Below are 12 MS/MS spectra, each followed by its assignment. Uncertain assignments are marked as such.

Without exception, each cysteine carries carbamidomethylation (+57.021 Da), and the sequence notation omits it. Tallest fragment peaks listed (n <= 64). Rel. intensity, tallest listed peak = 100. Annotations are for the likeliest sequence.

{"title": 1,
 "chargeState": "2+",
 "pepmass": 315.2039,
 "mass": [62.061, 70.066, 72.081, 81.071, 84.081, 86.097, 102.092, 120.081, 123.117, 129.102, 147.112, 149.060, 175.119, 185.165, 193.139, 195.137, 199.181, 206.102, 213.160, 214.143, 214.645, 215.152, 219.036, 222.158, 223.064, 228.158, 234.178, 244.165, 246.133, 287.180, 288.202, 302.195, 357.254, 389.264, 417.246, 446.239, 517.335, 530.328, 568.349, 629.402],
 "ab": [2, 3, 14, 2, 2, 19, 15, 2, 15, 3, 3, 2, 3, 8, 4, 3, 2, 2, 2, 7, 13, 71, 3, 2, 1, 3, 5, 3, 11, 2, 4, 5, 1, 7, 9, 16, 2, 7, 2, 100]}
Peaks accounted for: no ion series assigned
Peptide: none found

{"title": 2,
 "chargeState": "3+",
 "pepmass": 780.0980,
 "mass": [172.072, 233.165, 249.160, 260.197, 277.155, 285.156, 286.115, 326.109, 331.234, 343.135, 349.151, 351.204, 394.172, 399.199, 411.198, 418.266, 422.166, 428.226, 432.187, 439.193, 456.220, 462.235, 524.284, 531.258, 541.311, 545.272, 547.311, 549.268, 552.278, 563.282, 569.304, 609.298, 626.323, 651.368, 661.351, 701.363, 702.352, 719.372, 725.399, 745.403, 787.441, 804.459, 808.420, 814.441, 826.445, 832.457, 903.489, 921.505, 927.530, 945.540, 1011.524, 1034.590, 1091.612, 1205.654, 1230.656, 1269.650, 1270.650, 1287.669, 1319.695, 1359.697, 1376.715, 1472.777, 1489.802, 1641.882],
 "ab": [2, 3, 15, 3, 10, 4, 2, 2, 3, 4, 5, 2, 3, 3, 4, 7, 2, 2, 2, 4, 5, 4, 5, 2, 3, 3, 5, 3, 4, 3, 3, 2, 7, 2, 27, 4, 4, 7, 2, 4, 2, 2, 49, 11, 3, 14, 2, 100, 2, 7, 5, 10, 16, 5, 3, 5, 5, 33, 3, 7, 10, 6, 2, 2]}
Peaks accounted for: no ion series assigned
Peptide: not identified

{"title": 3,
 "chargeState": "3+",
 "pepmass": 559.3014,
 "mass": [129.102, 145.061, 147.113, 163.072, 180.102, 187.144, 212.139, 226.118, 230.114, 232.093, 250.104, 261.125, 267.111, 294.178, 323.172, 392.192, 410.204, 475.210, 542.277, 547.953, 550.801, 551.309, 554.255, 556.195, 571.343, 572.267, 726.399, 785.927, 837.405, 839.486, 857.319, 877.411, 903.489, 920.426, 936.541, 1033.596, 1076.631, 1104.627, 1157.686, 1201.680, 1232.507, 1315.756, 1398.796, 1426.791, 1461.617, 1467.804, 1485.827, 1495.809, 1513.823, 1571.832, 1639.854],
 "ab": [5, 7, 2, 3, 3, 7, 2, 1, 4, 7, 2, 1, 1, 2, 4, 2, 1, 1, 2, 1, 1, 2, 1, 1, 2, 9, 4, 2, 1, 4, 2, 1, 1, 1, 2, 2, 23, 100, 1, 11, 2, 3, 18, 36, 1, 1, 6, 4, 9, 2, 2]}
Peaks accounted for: no ion series assigned
Peptide: none found

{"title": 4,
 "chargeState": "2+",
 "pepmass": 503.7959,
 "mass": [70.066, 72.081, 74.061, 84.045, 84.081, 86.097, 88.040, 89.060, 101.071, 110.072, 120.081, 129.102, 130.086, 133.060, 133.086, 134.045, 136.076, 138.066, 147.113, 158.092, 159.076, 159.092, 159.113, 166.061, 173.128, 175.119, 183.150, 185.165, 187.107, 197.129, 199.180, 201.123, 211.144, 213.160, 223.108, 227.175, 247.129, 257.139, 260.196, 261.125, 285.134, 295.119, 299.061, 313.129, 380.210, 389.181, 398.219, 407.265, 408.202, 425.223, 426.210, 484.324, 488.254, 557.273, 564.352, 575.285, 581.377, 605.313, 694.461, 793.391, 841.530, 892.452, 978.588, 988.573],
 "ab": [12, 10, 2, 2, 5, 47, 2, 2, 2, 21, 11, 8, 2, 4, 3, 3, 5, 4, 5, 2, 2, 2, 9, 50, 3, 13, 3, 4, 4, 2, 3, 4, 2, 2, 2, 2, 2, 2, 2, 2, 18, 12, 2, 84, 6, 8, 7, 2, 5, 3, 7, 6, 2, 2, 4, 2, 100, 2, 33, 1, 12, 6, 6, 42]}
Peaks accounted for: no ion series assigned
Peptide: unassigned

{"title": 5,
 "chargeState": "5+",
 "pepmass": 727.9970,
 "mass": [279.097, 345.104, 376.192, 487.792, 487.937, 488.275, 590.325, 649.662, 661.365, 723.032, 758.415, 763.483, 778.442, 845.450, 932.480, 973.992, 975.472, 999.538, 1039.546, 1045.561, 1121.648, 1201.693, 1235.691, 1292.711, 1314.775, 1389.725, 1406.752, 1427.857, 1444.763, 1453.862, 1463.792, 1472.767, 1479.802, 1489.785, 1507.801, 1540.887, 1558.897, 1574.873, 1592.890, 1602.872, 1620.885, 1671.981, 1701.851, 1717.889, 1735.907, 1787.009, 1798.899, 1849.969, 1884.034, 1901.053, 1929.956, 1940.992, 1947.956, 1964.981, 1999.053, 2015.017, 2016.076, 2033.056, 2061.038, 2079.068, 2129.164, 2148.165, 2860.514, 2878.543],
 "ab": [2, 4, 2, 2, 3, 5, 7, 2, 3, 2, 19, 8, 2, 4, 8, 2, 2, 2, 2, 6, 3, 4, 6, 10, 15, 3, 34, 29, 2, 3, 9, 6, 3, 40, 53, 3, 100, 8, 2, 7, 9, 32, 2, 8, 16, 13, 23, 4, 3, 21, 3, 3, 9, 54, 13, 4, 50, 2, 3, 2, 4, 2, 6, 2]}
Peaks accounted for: no ion series assigned
Peptide: unidentified

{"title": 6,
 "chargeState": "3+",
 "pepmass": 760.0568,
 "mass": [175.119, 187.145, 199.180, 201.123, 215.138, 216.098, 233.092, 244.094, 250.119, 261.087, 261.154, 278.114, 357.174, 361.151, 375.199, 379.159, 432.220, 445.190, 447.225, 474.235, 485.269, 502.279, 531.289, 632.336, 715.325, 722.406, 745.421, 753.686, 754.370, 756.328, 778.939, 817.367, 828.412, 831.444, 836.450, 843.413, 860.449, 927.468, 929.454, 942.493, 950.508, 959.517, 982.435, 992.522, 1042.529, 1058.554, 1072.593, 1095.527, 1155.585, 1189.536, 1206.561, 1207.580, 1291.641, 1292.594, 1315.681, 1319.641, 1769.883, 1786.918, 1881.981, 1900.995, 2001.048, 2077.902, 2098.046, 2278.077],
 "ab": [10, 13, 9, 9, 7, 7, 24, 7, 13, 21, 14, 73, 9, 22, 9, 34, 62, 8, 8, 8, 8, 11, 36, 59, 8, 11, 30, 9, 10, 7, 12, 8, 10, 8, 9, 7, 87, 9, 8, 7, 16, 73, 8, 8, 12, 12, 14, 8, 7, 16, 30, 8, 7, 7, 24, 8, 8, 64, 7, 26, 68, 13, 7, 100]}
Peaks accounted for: no ion series assigned
Peptide: no peptide assigned

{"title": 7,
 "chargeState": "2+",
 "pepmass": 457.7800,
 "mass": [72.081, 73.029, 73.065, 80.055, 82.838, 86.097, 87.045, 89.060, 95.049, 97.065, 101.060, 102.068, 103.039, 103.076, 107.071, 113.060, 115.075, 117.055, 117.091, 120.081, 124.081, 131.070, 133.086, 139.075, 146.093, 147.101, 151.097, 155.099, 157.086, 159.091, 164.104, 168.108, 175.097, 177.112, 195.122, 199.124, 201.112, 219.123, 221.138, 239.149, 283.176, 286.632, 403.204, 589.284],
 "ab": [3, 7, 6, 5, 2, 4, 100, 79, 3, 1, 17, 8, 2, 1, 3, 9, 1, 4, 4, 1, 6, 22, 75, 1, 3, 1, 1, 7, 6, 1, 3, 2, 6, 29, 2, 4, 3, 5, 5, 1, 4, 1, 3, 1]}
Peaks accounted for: no ion series assigned
Peptide: unassigned

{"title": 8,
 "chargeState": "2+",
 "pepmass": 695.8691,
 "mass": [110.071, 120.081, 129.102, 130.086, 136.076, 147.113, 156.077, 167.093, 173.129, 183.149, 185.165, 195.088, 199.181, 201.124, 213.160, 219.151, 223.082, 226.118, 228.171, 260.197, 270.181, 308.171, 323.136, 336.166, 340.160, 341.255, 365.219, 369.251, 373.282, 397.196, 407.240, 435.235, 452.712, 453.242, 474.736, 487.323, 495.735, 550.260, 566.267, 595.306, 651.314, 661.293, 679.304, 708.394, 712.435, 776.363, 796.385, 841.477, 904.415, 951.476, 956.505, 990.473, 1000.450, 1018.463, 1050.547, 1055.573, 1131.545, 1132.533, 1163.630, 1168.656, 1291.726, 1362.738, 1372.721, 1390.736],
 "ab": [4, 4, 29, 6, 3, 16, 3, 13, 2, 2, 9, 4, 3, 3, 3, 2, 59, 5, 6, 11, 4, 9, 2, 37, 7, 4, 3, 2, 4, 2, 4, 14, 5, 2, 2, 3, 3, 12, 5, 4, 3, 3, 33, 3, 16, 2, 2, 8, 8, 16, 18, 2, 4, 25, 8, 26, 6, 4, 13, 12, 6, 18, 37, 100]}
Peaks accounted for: no ion series assigned
Peptide: no reliable match

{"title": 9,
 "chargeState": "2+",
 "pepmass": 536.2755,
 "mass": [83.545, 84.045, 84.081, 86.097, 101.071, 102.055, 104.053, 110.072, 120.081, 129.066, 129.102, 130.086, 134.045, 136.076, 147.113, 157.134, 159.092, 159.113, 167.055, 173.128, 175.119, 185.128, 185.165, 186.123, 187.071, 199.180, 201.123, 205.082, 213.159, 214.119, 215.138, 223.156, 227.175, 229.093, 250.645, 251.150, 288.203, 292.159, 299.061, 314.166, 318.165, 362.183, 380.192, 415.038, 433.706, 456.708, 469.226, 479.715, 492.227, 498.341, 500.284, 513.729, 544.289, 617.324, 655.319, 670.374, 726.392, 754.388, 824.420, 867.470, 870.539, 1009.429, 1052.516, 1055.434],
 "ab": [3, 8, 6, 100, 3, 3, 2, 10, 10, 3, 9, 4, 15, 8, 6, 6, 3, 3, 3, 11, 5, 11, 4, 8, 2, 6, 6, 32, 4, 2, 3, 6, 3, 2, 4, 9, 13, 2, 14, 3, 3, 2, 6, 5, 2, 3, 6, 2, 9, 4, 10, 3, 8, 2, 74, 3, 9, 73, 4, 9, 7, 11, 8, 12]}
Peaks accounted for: no ion series assigned
Peptide: none found

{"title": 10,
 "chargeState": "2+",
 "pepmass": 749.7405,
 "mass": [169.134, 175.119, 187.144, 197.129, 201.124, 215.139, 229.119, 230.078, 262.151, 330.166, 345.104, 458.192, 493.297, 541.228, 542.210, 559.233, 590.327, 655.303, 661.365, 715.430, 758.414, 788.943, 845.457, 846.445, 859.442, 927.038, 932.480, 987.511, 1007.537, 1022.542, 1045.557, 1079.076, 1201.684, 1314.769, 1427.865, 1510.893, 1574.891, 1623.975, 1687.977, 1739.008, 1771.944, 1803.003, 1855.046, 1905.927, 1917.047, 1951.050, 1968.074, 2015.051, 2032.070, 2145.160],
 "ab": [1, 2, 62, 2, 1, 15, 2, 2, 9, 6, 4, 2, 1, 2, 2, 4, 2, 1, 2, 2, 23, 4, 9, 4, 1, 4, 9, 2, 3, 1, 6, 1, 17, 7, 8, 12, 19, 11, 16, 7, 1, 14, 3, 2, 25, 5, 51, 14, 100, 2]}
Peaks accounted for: no ion series assigned
Peptide: none found

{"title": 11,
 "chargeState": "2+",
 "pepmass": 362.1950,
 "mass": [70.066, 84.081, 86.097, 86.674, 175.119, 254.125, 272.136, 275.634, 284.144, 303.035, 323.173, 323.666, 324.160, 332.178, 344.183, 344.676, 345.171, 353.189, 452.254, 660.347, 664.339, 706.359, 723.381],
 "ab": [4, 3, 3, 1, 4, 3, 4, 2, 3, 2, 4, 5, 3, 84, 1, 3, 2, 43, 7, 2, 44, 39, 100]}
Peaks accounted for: no ion series assigned
Peptide: unknown

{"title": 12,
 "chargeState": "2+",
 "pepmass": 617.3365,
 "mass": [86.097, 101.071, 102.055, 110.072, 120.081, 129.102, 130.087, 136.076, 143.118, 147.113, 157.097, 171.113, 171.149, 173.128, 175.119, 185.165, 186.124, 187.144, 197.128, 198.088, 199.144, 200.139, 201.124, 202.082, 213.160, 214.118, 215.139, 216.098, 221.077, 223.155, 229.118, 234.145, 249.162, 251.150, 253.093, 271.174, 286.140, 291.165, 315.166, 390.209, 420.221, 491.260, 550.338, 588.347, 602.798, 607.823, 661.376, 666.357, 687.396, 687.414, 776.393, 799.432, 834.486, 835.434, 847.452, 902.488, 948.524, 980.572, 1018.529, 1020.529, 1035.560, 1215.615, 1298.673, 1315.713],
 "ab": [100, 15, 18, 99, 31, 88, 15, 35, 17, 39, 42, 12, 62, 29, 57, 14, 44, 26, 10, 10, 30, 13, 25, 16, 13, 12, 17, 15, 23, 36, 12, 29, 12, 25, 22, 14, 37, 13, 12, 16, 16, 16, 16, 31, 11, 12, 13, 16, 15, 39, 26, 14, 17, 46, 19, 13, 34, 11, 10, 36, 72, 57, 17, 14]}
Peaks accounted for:
147.113  y1
234.145  y2
835.434  y8
948.524  y9
157.097  b2
286.140  b3
130.087  y1-NH3
129.102  a2
86.097  Imm-L/I
102.055  Imm-E
Peptide: GVELGACVTISK
Confidence in the match: 70%
Other possibilities: none

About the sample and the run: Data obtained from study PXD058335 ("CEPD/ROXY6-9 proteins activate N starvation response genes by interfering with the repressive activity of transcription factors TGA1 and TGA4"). Sampled organism(s): Arabidopsis thaliana. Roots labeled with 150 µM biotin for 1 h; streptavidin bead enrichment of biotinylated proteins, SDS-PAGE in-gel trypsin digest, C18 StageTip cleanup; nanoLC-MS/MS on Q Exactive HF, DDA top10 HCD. Proteins were cut into peptides with trypsin. Spectra were acquired on Q Exactive HF. Fragment m/z values are singly charged equivalents where a charge could be assigned, and as recorded otherwise.